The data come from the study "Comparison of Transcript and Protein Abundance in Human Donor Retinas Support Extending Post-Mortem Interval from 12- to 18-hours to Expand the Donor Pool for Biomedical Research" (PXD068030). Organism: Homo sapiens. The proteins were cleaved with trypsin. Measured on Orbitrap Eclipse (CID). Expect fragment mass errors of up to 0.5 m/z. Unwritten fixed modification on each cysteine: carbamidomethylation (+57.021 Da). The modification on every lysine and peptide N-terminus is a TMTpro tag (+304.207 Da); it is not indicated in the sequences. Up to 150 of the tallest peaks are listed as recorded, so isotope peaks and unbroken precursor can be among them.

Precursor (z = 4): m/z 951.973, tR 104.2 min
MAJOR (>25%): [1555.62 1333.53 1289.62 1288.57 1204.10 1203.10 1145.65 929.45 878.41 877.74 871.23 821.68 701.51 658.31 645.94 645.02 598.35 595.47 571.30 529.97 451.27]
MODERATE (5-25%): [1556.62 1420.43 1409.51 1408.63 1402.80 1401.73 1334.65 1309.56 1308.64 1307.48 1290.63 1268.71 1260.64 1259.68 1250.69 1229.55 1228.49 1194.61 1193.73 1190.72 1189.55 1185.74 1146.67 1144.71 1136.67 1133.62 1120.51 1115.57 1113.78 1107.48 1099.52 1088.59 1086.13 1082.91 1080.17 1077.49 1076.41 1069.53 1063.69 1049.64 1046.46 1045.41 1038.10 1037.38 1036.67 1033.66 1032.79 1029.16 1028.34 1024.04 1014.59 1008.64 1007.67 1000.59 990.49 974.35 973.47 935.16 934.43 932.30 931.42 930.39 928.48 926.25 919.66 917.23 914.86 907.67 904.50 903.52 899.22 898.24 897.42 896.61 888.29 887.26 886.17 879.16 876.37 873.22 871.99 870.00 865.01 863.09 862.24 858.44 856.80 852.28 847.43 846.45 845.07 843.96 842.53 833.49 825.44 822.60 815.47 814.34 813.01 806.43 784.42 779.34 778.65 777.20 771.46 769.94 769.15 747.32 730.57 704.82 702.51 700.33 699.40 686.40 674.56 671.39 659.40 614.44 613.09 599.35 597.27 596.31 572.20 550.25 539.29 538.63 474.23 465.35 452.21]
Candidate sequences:
1. SPEEVTELVLDNCLCVN[Deamidated]GEIEGLN[Deamidated]DTFK, 0.50
2. SPEEVTELVLDN[Deamidated]CLCVNGEIEGLN[Deamidated]DTFK, 0.30
3. SPEEVTELVLDN[Deamidated]CLCVN[Deamidated]GEIEGLNDTFK, 0.15
Same sequence; the site is what is uncertain.
Taxon: Homo sapiens | Neutral mass: 3803.863 Da
Assignments (first sequence): 451.27 (y1), 452.21 (y1 isotope), 550.25 (y7²⁺), 595.47 (b8²⁺), 598.35 (y2), 599.35 (y2 isotope), 699.40 (y3), 701.51 (b10²⁺), 747.32 (b4), 814.34 (y4), 815.47 (y4 isotope), 846.45 (b5), 847.43 (b5 isotope), 929.45 (y5), 930.39 (y5 isotope), 1076.41 (b7), 1099.52 (y7), 1189.55 (b8), 1190.72 (b8 isotope), 1288.57 (b9), 1289.62 (b9 isotope), 1308.64 (y20²⁺), 1401.73 (b10)